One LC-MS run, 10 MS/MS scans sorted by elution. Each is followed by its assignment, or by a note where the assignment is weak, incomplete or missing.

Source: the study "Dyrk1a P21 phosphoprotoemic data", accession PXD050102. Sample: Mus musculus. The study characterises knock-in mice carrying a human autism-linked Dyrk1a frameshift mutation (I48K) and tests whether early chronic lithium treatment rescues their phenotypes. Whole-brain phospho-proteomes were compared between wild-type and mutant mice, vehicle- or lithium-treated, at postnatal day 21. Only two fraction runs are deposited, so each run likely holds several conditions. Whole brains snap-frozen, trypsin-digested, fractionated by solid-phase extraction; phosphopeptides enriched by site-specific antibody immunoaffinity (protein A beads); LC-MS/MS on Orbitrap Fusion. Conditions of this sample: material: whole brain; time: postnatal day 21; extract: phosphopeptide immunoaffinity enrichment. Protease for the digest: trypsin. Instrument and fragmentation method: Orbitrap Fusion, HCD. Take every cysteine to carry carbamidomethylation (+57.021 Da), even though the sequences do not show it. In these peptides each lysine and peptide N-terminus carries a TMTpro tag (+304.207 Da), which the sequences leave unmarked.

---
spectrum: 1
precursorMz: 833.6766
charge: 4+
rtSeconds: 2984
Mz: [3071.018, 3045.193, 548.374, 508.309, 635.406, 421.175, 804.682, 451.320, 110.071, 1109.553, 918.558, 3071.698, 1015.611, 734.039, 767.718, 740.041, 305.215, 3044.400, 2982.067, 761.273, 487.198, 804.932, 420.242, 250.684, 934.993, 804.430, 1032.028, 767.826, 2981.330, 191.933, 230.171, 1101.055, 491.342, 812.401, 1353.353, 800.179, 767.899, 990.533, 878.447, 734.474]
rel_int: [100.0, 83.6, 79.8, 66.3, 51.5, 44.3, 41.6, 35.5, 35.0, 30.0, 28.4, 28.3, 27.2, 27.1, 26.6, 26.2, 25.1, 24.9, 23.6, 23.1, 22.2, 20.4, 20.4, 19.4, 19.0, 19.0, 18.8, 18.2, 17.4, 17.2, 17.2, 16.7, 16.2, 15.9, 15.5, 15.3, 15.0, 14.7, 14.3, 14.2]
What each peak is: 451.320 is y1 +K, 548.374 is y2 +P, 635.406 is y3 +S, 734.474 is y4 +V, 918.558 is y6 +PS, 1015.611 is y7 +P, 508.309 is y7++, 420.242 is b1 +D, 1109.553 is b14-H3PO4++, 110.071 is H immonium, 305.215 is whole tag
Peptide call: DHQEESYKEIGHSS(+79.97)PPSVSPK with an M+1 precursor (prob. 45%); DHQEES(+79.97)YKEIGHSSPPSVSPK with an M+1 precursor (prob. 25%); DHQEESYKEIGHS(+79.97)SPPSVSPK with an M+1 precursor (prob. 10%); DHQ(+0.98)EESYKEIGHS(+79.97)SPPSVSPK (prob. 5%)
Organism: Mus musculus

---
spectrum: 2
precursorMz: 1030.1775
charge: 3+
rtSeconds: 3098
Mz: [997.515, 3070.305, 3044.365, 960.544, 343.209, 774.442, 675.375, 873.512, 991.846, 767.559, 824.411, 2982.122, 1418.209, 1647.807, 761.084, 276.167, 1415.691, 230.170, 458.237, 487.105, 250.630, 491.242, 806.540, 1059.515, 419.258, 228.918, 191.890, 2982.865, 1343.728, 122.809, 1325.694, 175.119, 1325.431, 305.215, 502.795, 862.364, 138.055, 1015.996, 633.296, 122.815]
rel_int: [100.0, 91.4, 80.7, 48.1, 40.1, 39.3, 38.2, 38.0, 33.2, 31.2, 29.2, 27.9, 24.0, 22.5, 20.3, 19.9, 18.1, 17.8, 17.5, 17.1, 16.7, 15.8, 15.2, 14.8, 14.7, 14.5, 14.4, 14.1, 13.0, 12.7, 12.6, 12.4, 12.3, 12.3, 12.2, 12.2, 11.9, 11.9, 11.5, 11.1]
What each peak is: 175.119 is y1 +R, 419.258 is b1 +N, 675.375 is b4 +AGQ, 774.442 is b5 +V, 873.512 is b6 +V, 960.544 is b7 +S, 1343.728 is b11, 343.209 is y3-H3PO4, 458.237 is y4-H3PO4, 502.795 is y6-H3PO4++, 1647.807 is y12-H3PO4, 824.411 is y12-H3PO4++, 1015.996 is y16-H3PO4++, 1059.515 is y17-H3PO4++, 997.515 is precursor-H3PO4+++, 305.215 is whole tag
Peptide call: NAGQVVSPQSAPACAEN(+0.98)KNDVS(+79.97)R (prob. 60%); NAGQVVSPQSAPACAENKN(+0.98)DVS(+79.97)R (prob. 30%)
Organism: Mus musculus

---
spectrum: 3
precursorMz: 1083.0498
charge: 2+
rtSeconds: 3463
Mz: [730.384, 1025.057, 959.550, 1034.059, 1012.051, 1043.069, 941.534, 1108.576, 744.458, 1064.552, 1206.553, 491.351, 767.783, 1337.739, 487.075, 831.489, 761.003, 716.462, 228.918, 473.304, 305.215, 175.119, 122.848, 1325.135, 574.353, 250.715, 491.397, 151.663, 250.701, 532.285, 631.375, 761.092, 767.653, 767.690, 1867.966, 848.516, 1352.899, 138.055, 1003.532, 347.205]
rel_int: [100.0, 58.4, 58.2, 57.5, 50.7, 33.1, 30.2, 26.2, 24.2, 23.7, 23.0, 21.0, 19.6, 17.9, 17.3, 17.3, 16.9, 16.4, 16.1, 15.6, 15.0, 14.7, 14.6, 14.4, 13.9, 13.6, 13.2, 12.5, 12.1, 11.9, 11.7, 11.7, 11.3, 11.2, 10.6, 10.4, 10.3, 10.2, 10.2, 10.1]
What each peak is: 175.119 is y1 +R, 347.205 is y3 +AT, 532.285 is y5 +GQ, 730.384 is y7 +PT, 1206.553 is y11, 473.304 is b2 +PA, 574.353 is b3 +T, 631.375 is b4 +G, 744.458 is b5 +I, 831.489 is b6 +S, 959.550 is b7 +Q, 1108.576 is y11-H3PO4, 941.534 is b7-H2O, 1337.739 is b11-H3PO4, 716.462 is a5, 1034.059 is precursor-H3PO4++, 305.215 is whole tag
Peptide call: PATGISQPPTT(+79.97)PTGQATR (prob. 90%); PATGISQPPT(+79.97)TPTGQATR (prob. 10%)
The site of the modification is ambiguous.
Mods: phosphorylation on T11 | Theoretical neutral mass: 2164.0850 Da | Error: +0.0 ppm | Organism: Mus musculus

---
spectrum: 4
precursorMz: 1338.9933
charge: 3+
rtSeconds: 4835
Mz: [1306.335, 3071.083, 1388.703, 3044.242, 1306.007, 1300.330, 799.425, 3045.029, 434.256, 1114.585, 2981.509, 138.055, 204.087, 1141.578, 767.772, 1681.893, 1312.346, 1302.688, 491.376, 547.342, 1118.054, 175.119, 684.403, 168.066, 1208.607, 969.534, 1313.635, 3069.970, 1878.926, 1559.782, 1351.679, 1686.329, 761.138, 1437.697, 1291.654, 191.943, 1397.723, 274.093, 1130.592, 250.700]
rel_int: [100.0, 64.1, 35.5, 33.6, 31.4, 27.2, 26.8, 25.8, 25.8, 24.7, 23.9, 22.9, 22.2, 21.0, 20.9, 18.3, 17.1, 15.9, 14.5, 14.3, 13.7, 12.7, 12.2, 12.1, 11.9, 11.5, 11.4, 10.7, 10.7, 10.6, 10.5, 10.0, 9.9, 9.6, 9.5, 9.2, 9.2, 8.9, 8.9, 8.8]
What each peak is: 175.119 is y1 +R, 1114.585 is y11, 1351.679 is y27++, 1437.697 is y29++ +GD, 434.256 is b1 +E, 547.342 is b2 +I, 684.403 is b3 +H, 799.425 is b4 +D, 969.534 is b6 +VA, 1141.578 is b8 +GD, 1313.635 is b10 +GD, 1130.592 is y23-H2O++, 1302.688 is y27-H3PO4++, 1388.703 is y29-H3PO4++, 1559.782 is y33-H3PO4++, 1118.054 is b20-H3PO4++, 1306.335 is precursor-H3PO4+++
Peptide call: EIHDVAGDGDS(+79.97)LGSPGPTRSPSLGN(+0.98)VPNTPASTISAR (prob. 70%); EIHDVAGDGDSLGSPGPTRS(+79.97)PSLGNVPNTPASTISAR with an M+1 precursor (prob. 10%)
Organism: Mus musculus

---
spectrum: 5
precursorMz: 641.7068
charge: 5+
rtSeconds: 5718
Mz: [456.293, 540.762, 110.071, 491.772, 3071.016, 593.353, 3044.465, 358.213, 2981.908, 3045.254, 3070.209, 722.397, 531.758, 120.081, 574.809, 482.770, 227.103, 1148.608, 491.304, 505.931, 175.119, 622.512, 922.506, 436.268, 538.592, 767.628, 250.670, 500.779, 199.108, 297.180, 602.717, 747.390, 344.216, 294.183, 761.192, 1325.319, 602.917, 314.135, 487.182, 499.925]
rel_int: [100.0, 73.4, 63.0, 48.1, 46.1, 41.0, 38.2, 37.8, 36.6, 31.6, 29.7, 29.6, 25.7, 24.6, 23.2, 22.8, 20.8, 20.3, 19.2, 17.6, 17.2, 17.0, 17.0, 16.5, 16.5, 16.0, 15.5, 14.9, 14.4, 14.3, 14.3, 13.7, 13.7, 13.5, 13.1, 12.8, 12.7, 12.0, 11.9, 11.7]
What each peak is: 175.119 is y1 +R, 456.293 is y4 +PLA, 593.353 is y5 +H, 297.180 is y5++, 722.397 is y6 +E, 922.506 is y8 +SI, 1148.608 is y10 +PE, 574.809 is y10++, 747.390 is y13++ +PTF, 250.670 is b2-H2O++, 294.183 is b3-H3PO4++, 358.213 is b4-H3PO4++, 540.762 is b7-H3PO4++, 199.108 is internal-PT, 227.103 is internal-PE, 314.135 is internal-PES, 110.071 is H immonium, 120.081 is F immonium
Peptide call: RGS(+79.97)QPST(+79.97)PRLS(+79.97)PTFPESIEHPLAR (prob. 75%); RGS(+79.97)QPS(+79.97)TPRLS(+79.97)PTFPESIEHPLAR (prob. 5%)
The site of the modification is ambiguous.
Organism: Mus musculus

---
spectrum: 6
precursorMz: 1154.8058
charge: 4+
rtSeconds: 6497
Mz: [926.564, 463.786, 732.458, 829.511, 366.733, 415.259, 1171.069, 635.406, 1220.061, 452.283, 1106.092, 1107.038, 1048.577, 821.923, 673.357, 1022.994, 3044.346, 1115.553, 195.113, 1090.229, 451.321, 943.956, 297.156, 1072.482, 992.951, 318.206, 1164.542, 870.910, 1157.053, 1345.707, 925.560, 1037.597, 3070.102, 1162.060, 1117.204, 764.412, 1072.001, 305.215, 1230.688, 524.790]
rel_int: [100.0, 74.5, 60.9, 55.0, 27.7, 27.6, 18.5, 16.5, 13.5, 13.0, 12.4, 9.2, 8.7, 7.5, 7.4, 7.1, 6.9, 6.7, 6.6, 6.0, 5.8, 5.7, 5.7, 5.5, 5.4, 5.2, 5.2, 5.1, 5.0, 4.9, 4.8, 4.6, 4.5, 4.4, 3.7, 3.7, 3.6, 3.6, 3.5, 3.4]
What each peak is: 829.511 is y7, 415.259 is y7++, 305.215 is whole tag
Peptide call: SADEPGLYMAQTGDPAAEEWSPWSVCSLTCGQGLQVRTR with an M+1 precursor (prob. 45%); QASPNHRANSAEGGNGLEEDVSAEETSFSDQPVFFREFR (prob. 15%)
More than one sequence is compatible with the scan.

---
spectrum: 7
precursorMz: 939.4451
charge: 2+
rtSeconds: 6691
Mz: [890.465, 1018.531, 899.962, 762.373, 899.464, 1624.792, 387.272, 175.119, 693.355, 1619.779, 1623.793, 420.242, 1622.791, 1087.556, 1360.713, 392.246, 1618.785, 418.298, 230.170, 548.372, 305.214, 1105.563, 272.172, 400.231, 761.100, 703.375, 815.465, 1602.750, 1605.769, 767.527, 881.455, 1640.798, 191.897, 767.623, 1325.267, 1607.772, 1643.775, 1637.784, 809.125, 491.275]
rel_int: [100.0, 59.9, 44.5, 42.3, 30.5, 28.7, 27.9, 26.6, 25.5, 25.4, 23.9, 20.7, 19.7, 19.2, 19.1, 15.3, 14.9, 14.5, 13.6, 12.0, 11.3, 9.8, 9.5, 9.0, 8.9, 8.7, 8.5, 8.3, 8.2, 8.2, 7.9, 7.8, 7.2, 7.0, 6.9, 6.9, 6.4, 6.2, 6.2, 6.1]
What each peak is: 175.119 is y1 +R, 387.272 is y3 +VI, 703.375 is y6 +SND, 1018.531 is y9 +PAF, 392.246 is b1 +S, 693.355 is b3 +WD, 1087.556 is y10-H3PO4, 762.373 is b4-H3PO4, 305.214 is whole tag
Peptide call: SWDS(+79.97)PAFSNDVIR (prob. 99%)
Mods: phosphorylation on S4 | Theoretical neutral mass: 1876.8681 Da | Error: +4.0 ppm | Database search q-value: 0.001 | Organism: Mus musculus

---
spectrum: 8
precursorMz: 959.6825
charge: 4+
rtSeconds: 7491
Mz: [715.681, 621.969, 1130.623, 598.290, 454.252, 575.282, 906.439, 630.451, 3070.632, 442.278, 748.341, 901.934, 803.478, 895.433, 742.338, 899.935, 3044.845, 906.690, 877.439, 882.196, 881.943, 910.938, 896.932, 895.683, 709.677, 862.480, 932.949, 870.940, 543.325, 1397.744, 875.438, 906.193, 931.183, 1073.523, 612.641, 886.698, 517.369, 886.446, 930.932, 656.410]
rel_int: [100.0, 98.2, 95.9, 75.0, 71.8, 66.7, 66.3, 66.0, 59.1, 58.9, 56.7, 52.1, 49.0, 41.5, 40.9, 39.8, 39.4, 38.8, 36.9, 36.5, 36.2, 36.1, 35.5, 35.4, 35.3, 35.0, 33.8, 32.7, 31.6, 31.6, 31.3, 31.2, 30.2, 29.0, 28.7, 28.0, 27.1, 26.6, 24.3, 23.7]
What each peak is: 442.278 is y4, 543.325 is y5 +T, 656.410 is y6 +L, 803.478 is y7 +F, 1130.623 is y10 +PTE, 454.252 is b5++, 1397.744 is y13-H3PO4, 896.932 is b13-H3PO4++
Peptide call: FSRPDES(+79.97)SQNRDSAPTT(+79.97)PTS(+79.97)PTEFLTPGLR (prob. 20%); FSRPDESS(+79.97)QNRDSAPTT(+79.97)PTS(+79.97)PTEFLTPGLR (prob. 15%); FSRPDESSQNRDS(+79.97)APTT(+79.97)PTS(+79.97)PTEFLTPGLR (prob. 15%); FSRPDES(+79.97)SQNRDSAPT(+79.97)TPTS(+79.97)PTEFLTPGLR (prob. 5%)
The site of the modification is ambiguous.

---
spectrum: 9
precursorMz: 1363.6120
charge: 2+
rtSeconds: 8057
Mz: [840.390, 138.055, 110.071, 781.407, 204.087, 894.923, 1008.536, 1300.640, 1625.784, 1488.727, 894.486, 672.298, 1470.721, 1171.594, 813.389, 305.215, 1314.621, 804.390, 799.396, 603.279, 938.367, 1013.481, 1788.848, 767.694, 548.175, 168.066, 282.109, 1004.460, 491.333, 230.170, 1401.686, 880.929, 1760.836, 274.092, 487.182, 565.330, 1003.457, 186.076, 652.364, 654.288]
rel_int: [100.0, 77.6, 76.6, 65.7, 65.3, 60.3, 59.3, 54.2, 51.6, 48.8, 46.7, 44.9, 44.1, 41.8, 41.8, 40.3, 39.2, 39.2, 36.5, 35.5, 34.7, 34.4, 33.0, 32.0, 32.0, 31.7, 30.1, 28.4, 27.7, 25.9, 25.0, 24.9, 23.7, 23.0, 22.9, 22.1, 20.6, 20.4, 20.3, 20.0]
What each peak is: 603.279 is y5, 938.367 is y8 +PAS(+79.97), 565.330 is b2 +PY, 652.364 is b3 +S, 781.407 is b4 +E, 894.486 is b5 +L, 1008.536 is b6 +N, 1171.594 is b7 +Y, 1300.640 is b8 +E, 1401.686 is b9 +T, 1488.727 is b10 +S, 1625.784 is b11 +H, 813.389 is b11++, 1788.848 is b12 +Y, 894.923 is b12++, 672.298 is y6-H3PO4, 840.390 is y8-H3PO4, 1003.457 is y9-H3PO4, 1470.721 is b10-H2O, 804.390 is b11-H2O++, 1013.481 is b15-H3PO4++, 1314.621 is precursor-H3PO4++, 548.175 is internal-PAS(+79.97)PD, 110.071 is H immonium, 305.215 is whole tag
Peptide call: PYSELNYETSHYPAS(+79.97)PDSWV (prob. 99%)
Mods: phosphorylation on S15 | Theoretical neutral mass: 2725.1910 Da | Error: +6.8 ppm | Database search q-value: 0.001 | Organism: Mus musculus

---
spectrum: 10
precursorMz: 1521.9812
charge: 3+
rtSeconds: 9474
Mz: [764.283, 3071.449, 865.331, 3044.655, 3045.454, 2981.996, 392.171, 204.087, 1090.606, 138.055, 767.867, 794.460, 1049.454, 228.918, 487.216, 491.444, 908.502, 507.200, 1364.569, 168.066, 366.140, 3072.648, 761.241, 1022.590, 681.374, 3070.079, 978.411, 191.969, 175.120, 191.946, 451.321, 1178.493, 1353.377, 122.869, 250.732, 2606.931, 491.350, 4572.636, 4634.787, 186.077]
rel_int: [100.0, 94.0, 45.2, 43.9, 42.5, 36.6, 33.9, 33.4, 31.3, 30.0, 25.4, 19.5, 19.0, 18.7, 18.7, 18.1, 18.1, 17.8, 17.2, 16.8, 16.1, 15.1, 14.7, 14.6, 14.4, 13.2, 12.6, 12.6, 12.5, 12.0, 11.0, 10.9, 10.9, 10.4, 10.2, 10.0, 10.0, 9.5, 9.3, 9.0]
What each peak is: 175.120 is y1 +R, 392.171 is y3 +GC, 507.200 is y4 +N(+0.98), 764.283 is y6 +PC, 865.331 is y7 +T, 978.411 is y8 +L, 1049.454 is y9 +A, 1178.493 is y10 +E, 1364.569 is y11 +W, 681.374 is b4, 794.460 is b5 +I, 908.502 is b6 +N, 1090.606 is b8-H3PO4
Peptide call: TSSTINLS(+79.97)PGEVEDEEEDPNSCGPTGLWEALTPCN(+0.98)GCR (prob. 90%)
Mods: phosphorylation on S8 and deamidation on N35 | Theoretical neutral mass: 4562.9362 Da | Error: -3.2 ppm | Organism: Mus musculus